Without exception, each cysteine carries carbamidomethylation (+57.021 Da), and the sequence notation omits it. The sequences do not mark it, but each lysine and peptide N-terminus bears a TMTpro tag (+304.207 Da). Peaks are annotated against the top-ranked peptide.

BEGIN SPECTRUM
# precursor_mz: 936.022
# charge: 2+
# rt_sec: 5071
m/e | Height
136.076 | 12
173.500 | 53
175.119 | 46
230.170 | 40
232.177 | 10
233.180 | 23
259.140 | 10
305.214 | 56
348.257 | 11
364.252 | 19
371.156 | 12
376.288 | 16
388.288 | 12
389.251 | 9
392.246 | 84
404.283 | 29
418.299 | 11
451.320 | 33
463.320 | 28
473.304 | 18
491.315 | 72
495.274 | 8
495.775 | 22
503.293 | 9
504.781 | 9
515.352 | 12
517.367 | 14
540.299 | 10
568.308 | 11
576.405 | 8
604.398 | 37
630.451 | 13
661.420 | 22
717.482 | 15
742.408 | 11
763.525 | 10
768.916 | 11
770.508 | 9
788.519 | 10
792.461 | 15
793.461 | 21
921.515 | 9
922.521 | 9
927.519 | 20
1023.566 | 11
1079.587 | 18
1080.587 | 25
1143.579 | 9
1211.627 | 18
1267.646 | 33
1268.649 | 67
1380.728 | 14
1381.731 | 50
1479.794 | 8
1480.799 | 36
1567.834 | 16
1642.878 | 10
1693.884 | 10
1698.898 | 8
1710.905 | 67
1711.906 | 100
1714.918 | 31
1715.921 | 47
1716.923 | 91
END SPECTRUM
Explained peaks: {"y1": 175.12, "y3": 389.25, "y7": 793.46, "y9": 921.52, "y11": 1079.59, "y11++": 540.30, "y13": 1267.65, "y14": 1380.73, "y15": 1479.79, "b1": 392.25, "b2": 491.32, "b3": 604.40, "b4": 661.42, "b5": 792.46, "y2-NH3": 259.14, "b2-H2O": 473.30, "a1": 364.25, "a2": 463.32, "a3": 576.41, "Y immonium": 136.08, "whole tag": 305.21, "y9 iso1": 922.52}
Possible sequences: {"SVIGMGTGAGAYILTR": "almost certain, 99%"}
Elemental formula: C76[13C]7H140N20[15N]2O24S; Calculated mass: 1870.0307 Da; Matched intensity: 35%; Backbone bonds with an ion: 9 of 15; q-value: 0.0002; Precursor neutral mass: 1870.029 Da; Residues the ladder does not order: G6-T7, G8-A9, G10-I13, L14-T15

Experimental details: The sample was taken from Rattus norvegicus. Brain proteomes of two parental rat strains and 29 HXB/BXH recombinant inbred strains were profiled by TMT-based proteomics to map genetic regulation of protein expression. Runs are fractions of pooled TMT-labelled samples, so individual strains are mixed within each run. Digestion enzyme: trypsin. The mass spectrometer used was Orbitrap Fusion, with HCD as the fragmentation method.